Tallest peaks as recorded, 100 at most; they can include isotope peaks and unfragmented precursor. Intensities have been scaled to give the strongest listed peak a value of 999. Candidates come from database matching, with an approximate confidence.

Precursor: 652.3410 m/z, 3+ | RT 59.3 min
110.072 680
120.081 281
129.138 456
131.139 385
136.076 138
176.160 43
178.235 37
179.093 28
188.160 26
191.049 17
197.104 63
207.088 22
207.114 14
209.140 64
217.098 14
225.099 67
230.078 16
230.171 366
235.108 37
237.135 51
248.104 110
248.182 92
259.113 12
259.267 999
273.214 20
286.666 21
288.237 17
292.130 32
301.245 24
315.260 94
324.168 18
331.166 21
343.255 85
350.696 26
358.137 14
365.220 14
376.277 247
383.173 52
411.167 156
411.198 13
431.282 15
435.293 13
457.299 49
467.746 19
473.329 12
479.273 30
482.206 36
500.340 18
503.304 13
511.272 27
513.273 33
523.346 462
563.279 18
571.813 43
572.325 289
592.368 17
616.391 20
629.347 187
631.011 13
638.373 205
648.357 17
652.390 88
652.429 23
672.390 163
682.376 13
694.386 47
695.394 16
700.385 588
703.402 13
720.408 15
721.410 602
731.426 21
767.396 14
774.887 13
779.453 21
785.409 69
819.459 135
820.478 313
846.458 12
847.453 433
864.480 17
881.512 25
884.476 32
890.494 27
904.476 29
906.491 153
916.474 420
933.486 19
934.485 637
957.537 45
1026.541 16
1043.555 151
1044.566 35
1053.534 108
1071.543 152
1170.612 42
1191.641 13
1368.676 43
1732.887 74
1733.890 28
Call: (tmt)-INDGAFSHVM(ox)DFK(tmt)
Match confidence: very high
Mods: a TMT 6/10/11-plex tag on the N-terminus, oxidation on M10 and a TMT 6/10/11-plex tag on K13
Elemental formula: C82[13C]8H137N19[15N]2O25S
Calculated monoisotopic mass: 1954.0024 Da
Precursor error: -0.6 ppm
Intensity explained: 76%
Bond coverage: 12 of 12
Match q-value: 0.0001
From protein: Ribonuclease 3 (rnc, P51833)
Neutral mass: 1954.001 Da
Stretches of unproven order: none
Matched peaks:
110.072 immonium H
120.081 immonium F
129.138 tag reporter
131.139 tag reporter
197.104 internal SH-CO
207.088 internal SH-H2O
207.114 internal FS-CO
209.140 internal HV-CO
217.098 internal FS-H2O
225.099 internal SH
230.078 internal ND
230.171 whole tag
235.108 internal FS
237.135 internal HV
315.260 a1
324.168 internal SHV
343.255 b1
358.137 internal NDGA
376.277 y1
457.299 b2
479.273 y6-CH4SO++
511.272 y6++
523.346 y2
572.325 b3
629.347 b4
631.011 parent-CH4SO+++
638.373 y3
672.390 a5
682.376 b5-H2O
700.385 b5
721.410 y4-CH4SO
767.396 y4-H2O
785.409 y4
819.459 a6
820.478 y5-CH4SO
847.453 b6
884.476 y5
906.491 a7
916.474 b7-H2O
934.485 b7
957.537 y6-CH4SO
1043.555 a8
1044.566 y7-CH4SO
1053.534 b8-H2O
1071.543 b8
1170.612 b9
1191.641 y8-CH4SO
1368.676 b11-CH4SO

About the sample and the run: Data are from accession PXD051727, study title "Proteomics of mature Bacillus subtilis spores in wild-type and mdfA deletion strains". The sample originates from Bacillus subtilis PY79. Sample conditions: strain: PY79; material: mature spores; extract: high pH reversed-phase peptide fraction; fraction: 4. The proteins underwent trypsin digestion. Instrument: Orbitrap Fusion.